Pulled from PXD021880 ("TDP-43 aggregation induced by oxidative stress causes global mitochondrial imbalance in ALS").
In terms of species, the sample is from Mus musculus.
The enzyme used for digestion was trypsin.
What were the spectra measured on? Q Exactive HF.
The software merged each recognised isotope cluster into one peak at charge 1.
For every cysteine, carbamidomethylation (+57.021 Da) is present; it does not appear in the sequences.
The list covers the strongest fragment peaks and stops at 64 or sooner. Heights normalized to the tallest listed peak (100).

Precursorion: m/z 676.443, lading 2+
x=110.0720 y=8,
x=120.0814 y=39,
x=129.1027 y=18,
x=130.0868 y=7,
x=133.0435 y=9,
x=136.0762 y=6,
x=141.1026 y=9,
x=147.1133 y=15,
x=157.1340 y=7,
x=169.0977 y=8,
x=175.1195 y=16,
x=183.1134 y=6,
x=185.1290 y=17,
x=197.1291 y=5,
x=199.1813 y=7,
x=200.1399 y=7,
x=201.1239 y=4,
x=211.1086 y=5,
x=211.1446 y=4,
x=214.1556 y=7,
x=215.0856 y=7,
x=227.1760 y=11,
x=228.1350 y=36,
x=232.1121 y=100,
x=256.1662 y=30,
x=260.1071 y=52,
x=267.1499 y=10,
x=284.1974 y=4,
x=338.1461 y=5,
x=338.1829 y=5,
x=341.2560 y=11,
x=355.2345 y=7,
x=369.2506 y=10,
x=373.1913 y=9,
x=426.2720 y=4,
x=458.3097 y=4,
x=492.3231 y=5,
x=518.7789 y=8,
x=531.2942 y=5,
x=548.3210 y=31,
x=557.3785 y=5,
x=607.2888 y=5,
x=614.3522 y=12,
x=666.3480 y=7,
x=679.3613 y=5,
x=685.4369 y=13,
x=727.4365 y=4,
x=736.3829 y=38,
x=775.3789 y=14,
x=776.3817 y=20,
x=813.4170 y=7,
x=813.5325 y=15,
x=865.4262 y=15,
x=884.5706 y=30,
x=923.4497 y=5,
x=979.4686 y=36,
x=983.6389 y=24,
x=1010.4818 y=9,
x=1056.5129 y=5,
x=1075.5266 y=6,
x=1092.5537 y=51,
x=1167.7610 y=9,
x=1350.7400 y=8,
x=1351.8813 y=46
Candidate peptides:
#1 LAAIVAKQVLLGR (99%)
Intensity explained: 26%
Bonds covered: 9 of 12
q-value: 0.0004
Observed mass: 1350.871 Da
Fragment annotation: 175.1195 y1+, 458.3097 y4+, 557.3785 y5+, 685.4369 y6+, 813.5325 y7+, 884.5706 y8+, 983.6389 y9+, 492.3231 y9++, 1167.7610 y11+, 185.1290 b2+, 256.1662 b3+, 369.2506 b4+, 157.1340 a2+, 341.2560 a4+, 1351.8813 precursor+